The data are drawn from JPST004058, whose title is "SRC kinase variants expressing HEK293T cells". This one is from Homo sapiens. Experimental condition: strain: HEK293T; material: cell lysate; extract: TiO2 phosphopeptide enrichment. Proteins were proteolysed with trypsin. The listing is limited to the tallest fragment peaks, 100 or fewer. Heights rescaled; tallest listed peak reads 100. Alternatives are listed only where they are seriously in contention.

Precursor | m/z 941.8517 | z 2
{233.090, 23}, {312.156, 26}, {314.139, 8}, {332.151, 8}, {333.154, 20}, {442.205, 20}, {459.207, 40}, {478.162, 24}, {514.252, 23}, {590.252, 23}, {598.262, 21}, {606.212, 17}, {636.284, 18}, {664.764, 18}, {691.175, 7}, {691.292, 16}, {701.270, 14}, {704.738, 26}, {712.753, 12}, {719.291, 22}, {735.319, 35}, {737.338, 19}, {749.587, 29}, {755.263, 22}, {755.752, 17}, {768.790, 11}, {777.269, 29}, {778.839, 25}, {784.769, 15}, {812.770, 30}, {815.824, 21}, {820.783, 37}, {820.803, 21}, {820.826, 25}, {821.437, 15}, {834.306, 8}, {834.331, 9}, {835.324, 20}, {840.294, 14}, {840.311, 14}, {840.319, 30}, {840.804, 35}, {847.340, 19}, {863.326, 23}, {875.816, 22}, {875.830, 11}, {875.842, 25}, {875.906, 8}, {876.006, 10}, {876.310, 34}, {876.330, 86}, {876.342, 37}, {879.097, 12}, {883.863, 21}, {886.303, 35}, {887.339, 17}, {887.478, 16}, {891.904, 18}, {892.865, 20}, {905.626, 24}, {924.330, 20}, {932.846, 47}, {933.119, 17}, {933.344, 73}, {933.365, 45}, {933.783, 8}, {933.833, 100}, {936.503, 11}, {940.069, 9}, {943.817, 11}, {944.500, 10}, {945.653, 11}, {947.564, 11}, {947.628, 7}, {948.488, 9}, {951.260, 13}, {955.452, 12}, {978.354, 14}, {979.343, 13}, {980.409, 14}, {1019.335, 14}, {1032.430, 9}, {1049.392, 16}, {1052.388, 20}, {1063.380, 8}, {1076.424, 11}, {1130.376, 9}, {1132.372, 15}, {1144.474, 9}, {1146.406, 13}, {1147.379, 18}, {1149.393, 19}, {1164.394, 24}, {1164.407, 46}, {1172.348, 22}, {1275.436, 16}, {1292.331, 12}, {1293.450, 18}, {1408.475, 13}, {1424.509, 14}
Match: LESEMEDAY(+79.97)HEHQAN
Conf.: very strong
Theoretical neutral mass: 1881.6877 Da | Explained intensity: 31% | Backbone bonds with an ion: 12 of 14 | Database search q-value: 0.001
Ions assigned:
  312.156 b3-H2O
  332.151 y3
  459.207 b4
  590.252 b5
  598.262 y5
  701.270 b6-H2O
  712.753 y11^2
  719.291 b6
  735.319 y6
  777.269 y12^2
  820.783 y13^2
  834.331 b7
  840.311 b13^2
  875.830 b14^2
  876.310 y14-H2O^2
  887.339 b8-H2O
  892.865 parent-H3PO4^2
  932.846 parent-H2O^2
  933.344 parent-NH3^2
  978.354 y7
  1049.392 y8
  1130.376 b9-H2O
  1146.406 y9-H2O
  1147.379 y9-NH3
  1164.407 y9
  1275.436 y10-H2O
  1293.450 y10
  1424.509 y11